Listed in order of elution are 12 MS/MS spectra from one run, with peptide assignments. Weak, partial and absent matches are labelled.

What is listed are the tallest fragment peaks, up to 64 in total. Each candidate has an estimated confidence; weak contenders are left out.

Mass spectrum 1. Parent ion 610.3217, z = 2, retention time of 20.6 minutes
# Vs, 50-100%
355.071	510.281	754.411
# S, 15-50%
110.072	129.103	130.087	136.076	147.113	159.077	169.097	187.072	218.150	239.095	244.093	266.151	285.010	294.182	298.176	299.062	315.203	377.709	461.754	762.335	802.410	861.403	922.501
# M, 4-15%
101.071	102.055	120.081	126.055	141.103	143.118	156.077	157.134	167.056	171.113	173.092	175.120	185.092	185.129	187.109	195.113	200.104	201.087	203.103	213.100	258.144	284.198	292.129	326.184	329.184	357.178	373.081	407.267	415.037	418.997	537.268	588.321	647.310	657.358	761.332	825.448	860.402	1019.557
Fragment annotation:
y(1) +K 147.11
y(2) +A 218.15
y(6) 657.36
y(6)^2 329.18
y(7) +P 754.41
y(7)^2 377.71
y(8) +A 825.45
y(9) +P 922.50
y(9)^2 461.75
y(10) +P 1019.56
y(10)^2 510.28
b(2) +AE 201.09
y(1)-H2O 129.10
y(1)-NH3 130.09
a(2) 173.09
int(PPA) 266.15
int(PPQVD) 537.27
immonium Q 101.07
immonium E 102.06
Proposed sequence: AEPPAPPQVDAK
Probability correct: 0.99

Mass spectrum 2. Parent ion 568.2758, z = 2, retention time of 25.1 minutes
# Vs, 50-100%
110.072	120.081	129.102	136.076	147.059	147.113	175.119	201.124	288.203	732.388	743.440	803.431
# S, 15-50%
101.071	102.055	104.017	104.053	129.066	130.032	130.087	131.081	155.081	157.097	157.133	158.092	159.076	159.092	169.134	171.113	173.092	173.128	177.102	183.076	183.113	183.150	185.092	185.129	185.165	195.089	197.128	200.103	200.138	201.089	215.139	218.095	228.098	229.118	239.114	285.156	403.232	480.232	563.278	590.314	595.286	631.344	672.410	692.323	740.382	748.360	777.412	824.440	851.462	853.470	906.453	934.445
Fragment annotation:
y(1) +R 175.12
y(2) +L 288.20
y(3) +D 403.23
y(5) +ID 631.34
y(6) +T 732.39
y(7) +A 803.43
b(2) +TG 159.08
y(1)-NH3 158.09
y(8)-H2O^2 480.23
a(2) 131.08
Proposed sequence: TGC[Propionamide]ATIDDLR
Probability correct: 0.99

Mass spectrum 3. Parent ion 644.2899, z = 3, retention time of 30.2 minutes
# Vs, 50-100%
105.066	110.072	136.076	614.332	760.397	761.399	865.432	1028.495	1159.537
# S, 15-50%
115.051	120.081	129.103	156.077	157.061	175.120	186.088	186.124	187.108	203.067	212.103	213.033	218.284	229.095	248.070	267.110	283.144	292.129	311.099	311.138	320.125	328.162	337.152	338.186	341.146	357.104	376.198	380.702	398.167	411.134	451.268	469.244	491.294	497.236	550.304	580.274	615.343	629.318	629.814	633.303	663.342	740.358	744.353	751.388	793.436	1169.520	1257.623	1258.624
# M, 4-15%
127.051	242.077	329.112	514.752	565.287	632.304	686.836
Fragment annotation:
y(1) +R 175.12
y(2) +Y 338.19
y(3) +I 451.27
y(4) +Y 614.33
y(5) +H 751.39
y(5)^2 376.20
y(6) +N 865.43
y(7) +Y 1028.50
y(7)^2 514.75
y(8) +M 1159.54
y(8)^2 580.27
y(9) +V 1258.62
y(9)^2 629.81
y(10)^2 +N 686.84
b(2) +SN[Deamidated] 203.07
b(3)-H2O 242.08
b(4)-NH3 357.10
int(NNV) 328.16
immonium H 110.07
immonium Y 136.08
Proposed sequence: SN[Deamidated]GNANNVMYNHYIYR
Probability correct: 0.98

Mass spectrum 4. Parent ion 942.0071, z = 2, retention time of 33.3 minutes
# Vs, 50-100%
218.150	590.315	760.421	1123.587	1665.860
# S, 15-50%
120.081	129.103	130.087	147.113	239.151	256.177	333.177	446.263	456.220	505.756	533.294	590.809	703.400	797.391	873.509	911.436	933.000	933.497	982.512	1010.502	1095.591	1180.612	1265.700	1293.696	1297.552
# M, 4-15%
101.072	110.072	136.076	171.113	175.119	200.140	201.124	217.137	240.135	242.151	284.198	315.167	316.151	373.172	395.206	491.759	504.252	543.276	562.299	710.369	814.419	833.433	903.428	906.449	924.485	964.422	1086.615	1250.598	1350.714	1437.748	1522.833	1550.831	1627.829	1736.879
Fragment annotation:
y(1) +K 147.11
y(2) +A 218.15
y(3) +D 333.18
y(4) +L 446.26
y(5) +S 533.29
y(6) +G 590.32
y(7) +L 703.40
y(8) +G 760.42
y(9) +L 873.51
y(11) +NV 1086.62
y(17) 1627.83
y(17)^2 814.42
b(2) +VR 256.18
b(8) 797.39
b(9) +N 911.44
b(9)^2 456.22
b(10) +V 1010.50
b(10)^2 505.76
b(11) +L 1123.59
b(11)^2 562.30
b(12) +G 1180.61
b(12)^2 590.81
b(13) +L 1293.70
b(14) +G 1350.71
b(15) +S 1437.75
b(16) +L 1550.83
b(17) +D 1665.86
b(17)^2 833.43
y(1)-H2O 129.10
y(1)-NH3 130.09
y(2)-H2O 200.14
y(2)-NH3 201.12
y(3)-H2O 315.17
y(3)-NH3 316.15
b(2)-NH3 239.15
b(15)-H2O^2 710.37
a(10) 982.51
a(11) 1095.59
a(13) 1265.70
a(16) 1522.83
p-H2O^2 933.00
p-NH3^2 933.50
int(LG) 171.11
int(LGL) 284.20
int(GSLD) 373.17
Proposed sequence: VRPNAGSDNVLGLGSLDAK
Probability correct: 0.99

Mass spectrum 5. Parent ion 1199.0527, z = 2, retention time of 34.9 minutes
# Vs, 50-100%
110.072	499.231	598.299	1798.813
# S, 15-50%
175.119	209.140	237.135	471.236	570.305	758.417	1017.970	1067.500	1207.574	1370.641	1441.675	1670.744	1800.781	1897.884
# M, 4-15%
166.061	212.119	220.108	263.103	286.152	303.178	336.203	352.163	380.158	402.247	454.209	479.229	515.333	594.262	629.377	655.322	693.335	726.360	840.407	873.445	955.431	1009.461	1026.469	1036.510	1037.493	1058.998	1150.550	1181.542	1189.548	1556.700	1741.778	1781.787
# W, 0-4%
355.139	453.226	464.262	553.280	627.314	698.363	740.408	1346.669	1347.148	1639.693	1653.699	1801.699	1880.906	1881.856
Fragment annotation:
y(1) +R 175.12
y(2) +Q 303.18
y(3) +V 402.25
y(4) +L 515.33
y(5) +N 629.38
y(6) +E 758.42
y(7) +D 873.45
y(8) +Y 1036.51
y(9) +N 1150.55
y(10) +G 1207.57
y(11) +Y 1370.64
y(12) +A 1441.68
y(13) +D 1556.70
y(14) +N 1670.74
y(15) +A 1741.78
y(16) +G 1798.81
y(17) +V 1897.88
y(18)^2 +H 1017.97
y(19)^2 +V 1067.50
b(2) +FD 263.10
b(4) +VH 499.23
b(5) +V 598.30
b(6) +G 655.32
b(7) +A 726.36
b(8) +N 840.41
b(9) +D 955.43
b(10) +A 1026.47
y(2)-NH3 286.15
y(6)-H2O 740.41
y(16)-NH3 1781.79
y(18)-NH3^2 1009.46
y(19)-NH3^2 1059.00
a(4) 471.24
a(5) 570.31
a(7) 698.36
int(VH-CO) 209.14
int(VH) 237.14
int(VHV) 336.20
int(DVH) 352.16
immonium H 110.07
Proposed sequence: FDVHVGANDAYGNYDENLVQR picked at isotope +1
Probability correct: 0.99

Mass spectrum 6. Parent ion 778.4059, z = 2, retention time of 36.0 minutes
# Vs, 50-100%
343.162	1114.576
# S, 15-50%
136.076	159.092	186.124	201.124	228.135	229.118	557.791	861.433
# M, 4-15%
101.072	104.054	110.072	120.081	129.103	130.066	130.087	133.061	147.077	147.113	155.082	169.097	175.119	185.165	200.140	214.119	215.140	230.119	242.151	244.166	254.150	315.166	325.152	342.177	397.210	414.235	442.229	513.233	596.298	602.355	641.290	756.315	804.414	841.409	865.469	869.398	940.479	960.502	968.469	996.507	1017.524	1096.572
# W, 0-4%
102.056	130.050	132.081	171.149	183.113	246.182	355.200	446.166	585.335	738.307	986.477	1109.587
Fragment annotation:
y(1) +K 147.11
y(2) +V 246.18
y(5) +QDL 602.36
y(7) +SD 804.41
y(8) +G 861.43
y(9) +V 960.50
y(10) +G 1017.52
y(11) +P 1114.58
y(11)^2 557.79
b(2) +N[Deamidated]L 229.12
b(3) +N 343.16
b(4) +V 442.23
y(1)-H2O 129.10
y(1)-NH3 130.09
y(11)-H2O 1096.57
b(3)-H2O 325.15
a(2) 201.12
a(3) 315.17
a(4) 414.24
int(PG) 155.08
int(NV-CO) 186.12
int(LN-CO) 200.14
int(NV) 214.12
int(LN) 228.14
int(VPG) 254.15
int(PGVGSD) 513.23
immonium Q 101.07
Proposed sequence: N[Deamidated]LNVPGVGSDQDLVK
Probability correct: 0.70
Runners-up: NLN[Deamidated]VPGVGSDQDLVK (0.25)

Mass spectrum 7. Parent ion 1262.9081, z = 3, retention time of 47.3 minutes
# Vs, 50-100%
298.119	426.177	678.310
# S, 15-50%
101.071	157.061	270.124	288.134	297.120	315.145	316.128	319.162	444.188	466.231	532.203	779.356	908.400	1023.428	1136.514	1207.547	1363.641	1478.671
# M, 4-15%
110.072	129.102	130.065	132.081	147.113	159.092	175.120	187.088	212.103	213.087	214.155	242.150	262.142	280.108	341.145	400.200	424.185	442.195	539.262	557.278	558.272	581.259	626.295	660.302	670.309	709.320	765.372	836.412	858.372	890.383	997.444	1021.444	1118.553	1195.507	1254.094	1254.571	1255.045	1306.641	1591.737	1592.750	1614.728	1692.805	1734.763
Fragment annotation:
y(1) +K 147.11
y(2) +D 262.14
y(3) +G 319.16
y(4) +F 466.23
y(5) +D 581.26
y(6) +P 678.31
y(7) +T 779.36
y(8) +E 908.40
y(9) +D 1023.43
y(10) +I 1136.51
y(11) +A 1207.55
y(13) +GV 1363.64
y(14) +D 1478.67
y(15) +I 1591.74
y(16) +T 1692.81
y(29)^2 1614.73
b(2) +EW 316.13
b(3) +Q 444.19
b(4) +L 557.28
y(1)-H2O 129.10
y(6)-H2O 660.30
y(8)-H2O 890.38
b(2)-H2O 298.12
b(3)-H2O 426.18
b(4)-H2O 539.26
b(5)-H2O 626.30
a(2) 288.13
int(PN) 212.10
int(PD) 213.09
int(QL-CO) 214.16
int(QL) 242.15
int(WQ) 315.15
int(PNE) 341.15
int(YVH) 400.20
int(PNET) 442.20
int(PDFGD) 532.20
int(PNETID) 670.31
immonium Q 101.07
immonium H 110.07
immonium W 159.09
y(15) isotope 1592.75
Proposed sequence: EWQLSDDAAYVHYC[Propionamide]PNETIDGVAIDETPDFGDK picked at isotope +2
Probability correct: 0.85

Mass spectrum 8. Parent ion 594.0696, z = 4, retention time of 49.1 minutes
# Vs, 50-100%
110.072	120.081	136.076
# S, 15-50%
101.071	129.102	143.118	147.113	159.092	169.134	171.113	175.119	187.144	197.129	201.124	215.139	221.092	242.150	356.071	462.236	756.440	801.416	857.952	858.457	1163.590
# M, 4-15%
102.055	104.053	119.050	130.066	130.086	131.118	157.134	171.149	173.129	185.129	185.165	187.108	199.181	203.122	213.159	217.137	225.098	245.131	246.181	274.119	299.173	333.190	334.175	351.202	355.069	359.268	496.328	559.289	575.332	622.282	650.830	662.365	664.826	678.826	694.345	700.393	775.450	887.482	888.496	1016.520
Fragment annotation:
y(1) +K 147.11
y(2) +V 246.18
y(3) +L 359.27
y(4) +H 496.33
y(6) +PY 756.44
y(7) +M 887.48
y(8) +E 1016.52
y(9) +F 1163.59
y(10)^2 +H 650.83
y(11)^2 +S 694.35
y(13)^2 +TL 801.42
y(14)^2 +I 857.95
b(2) +YG 221.09
b(3) +I 334.18
b(4) +Q 462.24
b(5) +P 559.29
y(1)-H2O 129.10
y(1)-NH3 130.09
int(GI-CO) 143.12
int(PV-CO) 169.13
int(GI) 171.11
int(LS-CO) 173.13
int(VI-CO) 185.17
int(IT-CO) 187.14
int(PV) 197.13
int(LS) 201.12
int(VI) 213.16
int(IT) 215.14
int(SH) 225.10
int(IQ) 242.15
int(GIQ) 299.17
immonium Q 101.07
immonium E 102.06
immonium M 104.05
immonium H 110.07
immonium F 120.08
immonium Y 136.08
y(14)^2 isotope 858.46
Proposed sequence: YGIQPVITLSHFEMPYHLVK picked at isotope +1
Probability correct: 0.99

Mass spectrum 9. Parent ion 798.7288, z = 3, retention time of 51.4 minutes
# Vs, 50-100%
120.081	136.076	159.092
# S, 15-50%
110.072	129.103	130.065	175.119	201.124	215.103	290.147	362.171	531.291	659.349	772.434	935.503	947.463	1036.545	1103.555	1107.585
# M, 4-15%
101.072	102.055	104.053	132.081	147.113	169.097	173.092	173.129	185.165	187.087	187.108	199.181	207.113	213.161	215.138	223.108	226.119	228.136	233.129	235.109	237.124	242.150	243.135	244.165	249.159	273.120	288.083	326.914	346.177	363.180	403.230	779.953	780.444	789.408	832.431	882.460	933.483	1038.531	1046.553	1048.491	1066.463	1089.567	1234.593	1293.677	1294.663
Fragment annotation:
y(1) +R 175.12
y(2) +D 290.15
y(3) +I 403.23
y(4) +Q 531.29
y(5) +Q 659.35
y(6) +L 772.43
y(7) +Y 935.50
y(8) +T 1036.55
y(9) +A 1107.59
b(2) +LS 201.12
y(2)-NH3 273.12
y(9)-H2O 1089.57
b(3)-H2O 346.18
a(2) 173.13
int(TA) 173.09
int(YA-CO) 207.11
int(YA) 235.11
int(LQ) 242.15
immonium Q 101.07
immonium E 102.06
immonium Y 136.08
immonium W 159.09
Proposed sequence: LSYASESSTTAWATYLQQIDR picked at isotope +3
Probability correct: 0.99

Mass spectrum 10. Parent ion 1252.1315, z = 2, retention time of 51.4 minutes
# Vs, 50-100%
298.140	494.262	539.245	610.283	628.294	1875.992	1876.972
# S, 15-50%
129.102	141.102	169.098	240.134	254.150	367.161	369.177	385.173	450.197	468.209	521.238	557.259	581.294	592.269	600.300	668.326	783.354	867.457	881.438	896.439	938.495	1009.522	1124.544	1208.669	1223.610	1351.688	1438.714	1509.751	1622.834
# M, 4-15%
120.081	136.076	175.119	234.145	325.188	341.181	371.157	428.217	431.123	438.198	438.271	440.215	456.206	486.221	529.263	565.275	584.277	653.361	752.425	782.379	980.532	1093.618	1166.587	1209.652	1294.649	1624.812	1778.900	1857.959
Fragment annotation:
y(2) +SK 234.15
y(4) +PY 494.26
y(5) +S 581.29
y(6) +S 668.33
y(7) +D 783.35
y(8) +L 896.44
y(9) +L 1009.52
y(10) +D 1124.54
y(11) +V 1223.61
y(12) +A 1294.65
y(13) +G 1351.69
y(14) +S 1438.71
y(15) +A 1509.75
y(16) +L 1622.83
y(18) +GV 1778.90
y(19) +P 1875.99
y(19)^2 938.50
b(2) +AP 169.10
b(3) +A 240.13
b(4) +E 369.18
y(1)-H2O 129.10
y(18)-NH3^2 881.44
y(19)-H2O 1857.96
a(2) 141.10
a(4) 341.18
int(PGV) 254.15
int(PAE) 298.14
int(APGV) 325.19
int(PGVLA) 438.27
immonium Y 136.08
Proposed sequence: APAEN[Deamidated]AAPGVLASGAVDLLDSSPYSK picked at isotope +2
Probability correct: 0.75
Runners-up: APAENAAPGVLASGAVDLLDSSPYSK picked at isotope +3 (0.15)

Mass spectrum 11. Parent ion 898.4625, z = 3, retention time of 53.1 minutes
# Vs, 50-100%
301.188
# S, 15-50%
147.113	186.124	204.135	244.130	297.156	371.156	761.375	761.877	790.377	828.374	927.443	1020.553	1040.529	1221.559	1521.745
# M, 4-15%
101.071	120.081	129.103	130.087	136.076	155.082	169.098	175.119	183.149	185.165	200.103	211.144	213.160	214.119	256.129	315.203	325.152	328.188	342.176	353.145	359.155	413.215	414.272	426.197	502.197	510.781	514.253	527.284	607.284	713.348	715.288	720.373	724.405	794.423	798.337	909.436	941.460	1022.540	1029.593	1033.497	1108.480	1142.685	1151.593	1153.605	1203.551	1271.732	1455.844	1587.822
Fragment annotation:
y(1) +K 147.11
y(2) +G 204.14
y(3) +P 301.19
y(4) +L 414.27
y(6) +YF 724.41
y(9) +PAQ 1020.55
y(9)^2 510.78
y(10) +M 1151.59
b(2) +IV 213.16
b(3) +D 328.19
b(5) +AQ 527.28
b(7) +GE 713.35
b(8) +D 828.37
b(9) +V 927.44
b(10) +L 1040.53
b(11) +I 1153.61
y(1)-H2O 129.10
y(1)-NH3 130.09
y(2)-H2O 186.12
b(9)-H2O 909.44
b(15)-H2O 1521.75
a(2) 185.17
int(PG) 155.08
int(PA) 169.10
int(LP-CO) 183.15
int(AQ) 200.10
int(LP) 211.14
int(PAQ) 297.16
int(PAQYF) 607.28
int(PAQYFL) 720.37
immonium Q 101.07
immonium F 120.08
immonium Y 136.08
Proposed sequence: IVDAQGEDVLIP[Oxidation]GTDMPAQYFLPGK picked at isotope +3
Probability correct: 0.50
Runners-up: IVDAQGEDVLIPGTDM[Oxidation]PAQYFLPGK picked at isotope +3 (0.40)

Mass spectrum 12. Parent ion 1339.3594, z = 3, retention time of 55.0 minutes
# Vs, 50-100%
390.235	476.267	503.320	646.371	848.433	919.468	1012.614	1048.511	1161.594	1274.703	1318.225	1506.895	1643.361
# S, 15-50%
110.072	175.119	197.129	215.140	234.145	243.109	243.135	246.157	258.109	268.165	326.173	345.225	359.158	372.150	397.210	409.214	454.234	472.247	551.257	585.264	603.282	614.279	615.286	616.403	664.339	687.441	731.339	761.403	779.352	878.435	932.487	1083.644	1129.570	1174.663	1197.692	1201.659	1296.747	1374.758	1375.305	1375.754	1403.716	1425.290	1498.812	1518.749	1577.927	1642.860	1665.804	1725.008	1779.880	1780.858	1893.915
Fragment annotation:
y(2) +SK 234.15
y(4) +GV 390.24
y(5) +L 503.32
y(6) +I 616.40
y(7) +A 687.44
y(10) +PEV 1012.61
y(11) +A 1083.64
y(12) +N 1197.69
y(13) +V 1296.75
y(15) +PI 1506.90
y(16) +A 1577.93
y(17) +F 1725.01
y(24)^2 1174.66
y(26)^2 +SL 1274.70
y(27)^2 +S 1318.23
y(28)^2 +I 1374.76
y(29)^2 +T 1425.29
y(30)^2 +F 1498.81
y(33)^2 +GGC[Propionamide] 1642.86
b(2) +LT 215.14
b(5) +AGE 472.25
b(6) +M 603.28
b(7) +Q 731.34
b(2)-H2O 197.13
b(3)-H2O 268.17
b(5)-H2O 454.23
b(6)-H2O 585.26
int(QGG) 243.11
int(AGE) 258.11
int(PEV) 326.17
int(TAGE) 359.16
int(APEV) 397.21
immonium H 110.07
y(33)^2 isotope 1643.36
Proposed sequence: LTAGEMQGGC[Propionamide]FTISSLGGIGTTHFAPIVNAPEVAILGVSK picked at isotope +1
Probability correct: 0.95

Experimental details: Proteins were subjected to digestion with trypsin. Mass spectrometer used: Q Exactive.